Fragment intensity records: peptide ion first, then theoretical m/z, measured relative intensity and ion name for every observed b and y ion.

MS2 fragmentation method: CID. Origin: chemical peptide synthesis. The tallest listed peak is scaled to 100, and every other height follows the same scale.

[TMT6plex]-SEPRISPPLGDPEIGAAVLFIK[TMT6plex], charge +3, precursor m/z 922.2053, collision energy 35
x=376.2757 y=5 (y1)
x=446.2448 y=5 (b2)
x=489.3598 y=5 (y2)
x=636.4282 y=13 (y3)
x=689.8801 y=100 (b11^2+)
x=693.9315 y=1 (y11^2+)
x=749.5123 y=14 (y4)
x=751.4450 y=1 (y12^2+)
x=802.9277 y=10 (b13^2+)
x=848.5807 y=7 (y5)
x=859.4697 y=9 (b14^2+)
x=887.9805 y=4 (b15^2+)
x=899.5148 y=3 (b6)
x=933.5505 y=5 (y16^2+)
x=959.0176 y=11 (b17^2+)
x=990.6549 y=2 (y7)
x=1008.5518 y=12 (b18^2+)
x=1047.6764 y=6 (y8)
x=1065.0939 y=10 (b19^2+)
x=1138.6281 y=10 (b20^2+)
x=1160.1855 y=5 (y20^2+)
x=1160.7605 y=7 (y9)
x=1195.1700 y=3 (b21^2+)
x=1378.7528 y=7 (b11)
x=1386.8558 y=29 (y11)

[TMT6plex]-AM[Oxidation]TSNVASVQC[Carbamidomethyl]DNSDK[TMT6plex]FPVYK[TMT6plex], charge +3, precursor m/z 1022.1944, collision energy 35
x=376.2757 y=15 (y1)
x=539.3391 y=23 (y2)
x=620.3969 y=100 (y6^2+)
x=735.4603 y=62 (y4)
x=778.4479 y=100 (y9^2+)
x=835.9614 y=8 (y10^2+)
x=882.5287 y=23 (y5)
x=915.9767 y=8 (y11^2+)
x=920.4709 y=15 (b7)
x=980.0059 y=15 (y12^2+)
x=1073.0562 y=15 (y14^2+)
x=1092.0273 y=23 (b16^2+)
x=1108.5747 y=23 (y15^2+)
x=1158.1089 y=15 (y16^2+)
x=1165.5615 y=46 (b17^2+)
x=1258.6464 y=23 (y18^2+)
x=1263.6221 y=8 (b19^2+)
x=1309.1703 y=15 (y19^2+)
x=1345.1537 y=15 (b20^2+)
x=1509.6875 y=15 (b12)
x=1825.7894 y=15 (b15)

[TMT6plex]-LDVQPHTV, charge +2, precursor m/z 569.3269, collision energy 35
x=219.1339 y=1 (y2)
x=343.2543 y=3 (b1)
x=356.1928 y=11 (y3)
x=453.2456 y=3 (y4)
x=458.2812 y=100 (b2)
x=460.2636 y=63 (b6^2+)
x=510.7874 y=42 (b7^2+)
x=680.3726 y=52 (y6)
x=782.4610 y=51 (b5)
x=795.3995 y=1 (y7)
x=919.5199 y=3 (b6)

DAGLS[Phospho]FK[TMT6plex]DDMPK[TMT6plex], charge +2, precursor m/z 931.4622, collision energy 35
x=376.2757 y=22 (y1)
x=473.3285 y=21 (y2)
x=695.3016 y=7 (b10^2+)
x=743.8279 y=30 (b11^2+)
x=834.4229 y=4 (y5)
x=838.4302 y=1 (y10^2+)
x=873.9487 y=100 (y11^2+)
x=1389.5959 y=8 (b10)
x=1486.6487 y=12 (b11)

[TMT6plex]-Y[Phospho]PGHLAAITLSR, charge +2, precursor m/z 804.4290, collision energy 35
x=375.2350 y=2 (y3)
x=473.1999 y=23 (b1)
x=474.7307 y=8 (b6^2+)
x=476.2827 y=7 (y4)
x=510.2493 y=6 (b7^2+)
x=566.7913 y=3 (b8^2+)
x=568.3328 y=3 (y11^2+)
x=570.2526 y=1 (b2)
x=589.3668 y=5 (y5)
x=617.3152 y=1 (b9^2+)
x=627.2741 y=4 (b3)
x=660.4039 y=8 (y6)
x=673.8572 y=3 (b10^2+)
x=717.3732 y=2 (b11^2+)
x=731.4410 y=12 (y7)
x=764.3330 y=100 (b4)
x=844.5251 y=7 (y8)
x=877.4171 y=6 (b5)
x=948.4542 y=10 (b6)
x=981.5840 y=4 (y9)
x=1019.4913 y=7 (b7)
x=1038.6055 y=1 (y10)
x=1132.5753 y=9 (b8)
x=1135.6582 y=45 (y11)
x=1233.6230 y=3 (b9)
x=1433.7391 y=4 (b11)

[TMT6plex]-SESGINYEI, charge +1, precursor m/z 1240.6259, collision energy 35
x=446.2448 y=10 (b2)
x=533.2769 y=10 (b3)
x=590.2983 y=20 (b4)
x=703.3824 y=34 (b5)
x=817.4253 y=48 (b6)
x=980.4886 y=61 (b7)
x=1109.5312 y=100 (b8)

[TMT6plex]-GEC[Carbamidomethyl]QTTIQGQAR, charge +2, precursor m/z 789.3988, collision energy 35
x=246.1561 y=12 (y2)
x=287.1917 y=28 (b1)
x=336.6930 y=6 (y6^2+)
x=374.2146 y=3 (y3)
x=416.2343 y=47 (b2)
x=431.2361 y=34 (y4)
x=501.7700 y=25 (y9^2+)
x=559.2947 y=100 (y5)
x=576.2649 y=16 (b3)
x=672.3787 y=25 (y6)
x=704.3235 y=62 (b4)
x=773.4265 y=34 (y7)
x=805.3712 y=9 (b5)
x=874.4741 y=53 (y8)
x=906.4188 y=56 (b6)
x=1002.5327 y=38 (y9)
x=1019.5029 y=91 (b7)
x=1147.5615 y=50 (b8)
x=1162.5634 y=75 (y10)
x=1204.5830 y=16 (b9)
x=1291.6060 y=12 (y11)
x=1332.6415 y=28 (b10)
x=1403.6786 y=50 (b11)

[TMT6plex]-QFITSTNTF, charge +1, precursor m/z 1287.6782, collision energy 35
x=358.2288 y=6 (b1)
x=505.2972 y=79 (b2)
x=618.3813 y=100 (b3)
x=670.3043 y=1 (y6)
x=719.4290 y=66 (b4)
x=806.4610 y=38 (b5)
x=907.5087 y=26 (b6)
x=930.4567 y=2 (y8)
x=1021.5516 y=51 (b7)
x=1122.5992 y=30 (b8)

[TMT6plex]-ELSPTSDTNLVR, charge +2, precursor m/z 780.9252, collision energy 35
x=274.1874 y=1 (y2)
x=359.2128 y=30 (b1)
x=387.2714 y=1 (y3)
x=472.2969 y=26 (b2)
x=501.3144 y=3 (y4)
x=559.3289 y=46 (b3)
x=602.3621 y=100 (y5)
x=717.3890 y=4 (y6)
x=757.4293 y=9 (b5)
x=804.4210 y=3 (y7)
x=844.4614 y=5 (b6)
x=905.4687 y=4 (y8)
x=959.4883 y=87 (b7)
x=1002.5214 y=58 (y9)
x=1060.5360 y=3 (b8)
x=1089.5535 y=35 (y10)
x=1174.5789 y=9 (b9)
x=1202.6376 y=29 (y11)
x=1287.6630 y=9 (b10)
x=1386.7314 y=13 (b11)

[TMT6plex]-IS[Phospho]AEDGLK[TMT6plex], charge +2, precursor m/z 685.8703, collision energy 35
x=331.2077 y=3 (y4^2+)
x=343.2543 y=15 (b1)
x=376.2757 y=38 (y1)
x=489.3598 y=8 (y2)
x=510.2526 y=7 (b2)
x=514.7468 y=2 (y7^2+)
x=546.3813 y=100 (y3)
x=581.2897 y=4 (b3)
x=661.4082 y=24 (y4)
x=710.3323 y=10 (b4)
x=790.4508 y=13 (y5)
x=825.3593 y=35 (b5)
x=861.4879 y=37 (y6)
x=882.3807 y=3 (b6)
x=995.4648 y=12 (b7)
x=1028.4863 y=5 (y7)

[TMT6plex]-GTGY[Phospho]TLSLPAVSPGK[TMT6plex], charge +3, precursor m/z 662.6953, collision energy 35
x=265.6786 y=6 (y3^2+)
x=287.1917 y=1 (b1)
x=309.1946 y=3 (y4^2+)
x=358.7289 y=2 (y5^2+)
x=376.2757 y=22 (y1)
x=394.2474 y=1 (y6^2+)
x=433.2972 y=14 (y2)
x=442.7738 y=57 (y7^2+)
x=445.2608 y=1 (b3)
x=499.3158 y=11 (y8^2+)
x=530.3500 y=100 (y3)
x=542.8318 y=19 (y9^2+)
x=599.3738 y=6 (y10^2+)
x=617.3820 y=65 (y4)
x=649.8977 y=9 (y11^2+)
x=688.2905 y=3 (b4)
x=716.4504 y=12 (y5)
x=771.4125 y=1 (y12^2+)
x=787.4875 y=3 (y6)
x=789.3381 y=3 (b5)
x=799.9233 y=2 (y13^2+)
x=850.4471 y=1 (y14^2+)
x=884.5403 y=22 (y7)
x=902.4222 y=7 (b6)
x=989.4542 y=7 (b7)
x=1084.6564 y=21 (y9)
x=1102.5383 y=58 (b8)
x=1369.6967 y=2 (b11)

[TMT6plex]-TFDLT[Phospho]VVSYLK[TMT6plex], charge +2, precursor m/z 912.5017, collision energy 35
x=331.2179 y=3 (b1)
x=376.2757 y=38 (y1)
x=469.2996 y=2 (y6^2+)
x=478.2863 y=8 (b2)
x=489.3598 y=20 (y2)
x=593.3132 y=100 (b3)
x=616.3487 y=3 (y8^2+)
x=652.4232 y=21 (y3)
x=706.3973 y=26 (b4)
x=739.4551 y=67 (y4)
x=747.3964 y=50 (y10^2+)
x=838.5236 y=72 (y5)
x=887.4113 y=9 (b5)
x=937.5920 y=80 (y6)
x=986.4797 y=4 (b6)
x=1085.5481 y=34 (b7)
x=1118.6060 y=9 (y7)
x=1172.5802 y=3 (b8)
x=1231.6901 y=28 (y8)
x=1335.6436 y=2 (b9)
x=1346.7170 y=4 (y9)
x=1448.7275 y=9 (b10)
x=1493.7854 y=3 (y10)

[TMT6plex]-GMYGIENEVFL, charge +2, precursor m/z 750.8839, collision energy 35
x=279.1703 y=37 (y2)
x=378.2387 y=4 (y3)
x=418.2321 y=2 (b2)
x=507.2813 y=7 (y4)
x=581.2955 y=4 (b3)
x=621.3243 y=7 (y5)
x=638.3170 y=22 (b4)
x=880.4436 y=13 (b6)
x=994.4865 y=4 (b7)
x=1123.5292 y=24 (b8)
x=1222.5975 y=100 (b9)